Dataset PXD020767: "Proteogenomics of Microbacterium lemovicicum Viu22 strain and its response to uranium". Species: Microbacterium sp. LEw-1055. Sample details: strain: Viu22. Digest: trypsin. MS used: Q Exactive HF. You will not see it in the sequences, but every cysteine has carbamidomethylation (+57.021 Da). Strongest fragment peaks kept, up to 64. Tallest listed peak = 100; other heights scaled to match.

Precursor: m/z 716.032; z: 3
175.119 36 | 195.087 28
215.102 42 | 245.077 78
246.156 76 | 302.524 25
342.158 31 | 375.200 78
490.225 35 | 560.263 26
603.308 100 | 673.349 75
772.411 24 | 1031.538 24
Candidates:
1) GHFFAIVDEVDSILIDEAR - 99%
Mods: none; Chemical formula: C97H148N24O31; Backbone bonds with an ion: 11 of 18; Source protein: Protein translocase subunit SecA (secA, A0A147F6V5); Protein positions: 201-219; Observed mass: 2145.074 Da
Peak assignments:
ion	m/z
y1	175.119
y2	246.156
y3	375.200
y4	490.225
y5	603.308
y9	1031.538
b2	195.087
b3	342.158
b5	560.263
b6	673.349
b7	772.411
int. VD	215.102
int. DE	245.077